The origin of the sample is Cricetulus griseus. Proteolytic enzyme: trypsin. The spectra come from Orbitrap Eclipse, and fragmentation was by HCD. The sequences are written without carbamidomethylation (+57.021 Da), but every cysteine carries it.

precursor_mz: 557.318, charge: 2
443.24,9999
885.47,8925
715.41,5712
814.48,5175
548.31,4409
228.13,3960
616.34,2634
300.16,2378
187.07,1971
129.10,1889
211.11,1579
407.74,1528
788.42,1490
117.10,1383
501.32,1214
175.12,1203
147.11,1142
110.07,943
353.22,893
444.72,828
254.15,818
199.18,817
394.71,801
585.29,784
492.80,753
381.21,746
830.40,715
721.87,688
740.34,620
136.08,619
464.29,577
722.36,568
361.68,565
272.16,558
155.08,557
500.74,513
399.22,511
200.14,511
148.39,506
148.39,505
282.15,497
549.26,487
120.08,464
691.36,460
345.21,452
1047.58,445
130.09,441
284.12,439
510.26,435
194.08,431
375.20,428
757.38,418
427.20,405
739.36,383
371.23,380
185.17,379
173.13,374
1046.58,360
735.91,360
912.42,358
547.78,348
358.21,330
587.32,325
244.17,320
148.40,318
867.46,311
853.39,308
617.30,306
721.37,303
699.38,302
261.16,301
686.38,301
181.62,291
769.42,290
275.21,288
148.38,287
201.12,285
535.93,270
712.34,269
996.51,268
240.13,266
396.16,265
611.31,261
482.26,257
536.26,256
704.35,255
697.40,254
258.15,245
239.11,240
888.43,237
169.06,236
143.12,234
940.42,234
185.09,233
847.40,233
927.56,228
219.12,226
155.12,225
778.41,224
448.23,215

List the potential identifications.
{"EGIVVDRPTK": 0.99}

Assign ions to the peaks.
* 147.11 = y1+
* 345.21 = y3+
* 501.32 = y4+
* 616.34 = y5+
* 715.41 = y6+
* 358.21 = y6++
* 814.48 = y7+
* 407.74 = y7++
* 927.56 = y8+
* 464.29 = y8++
* 492.80 = y9++
* 187.07 = b2+
* 300.16 = b3+
* 399.22 = b4+
* 769.42 = b7+
* 129.10 = y1-H2O+
* 130.09 = y1-NH3+
* 697.40 = y6-H2O+
* 169.06 = b2-H2O+
* 282.15 = b3-H2O+
* 381.21 = b4-H2O+
* 272.16 = a3+
* 371.23 = a4+
* 548.31 = precursor-H2O++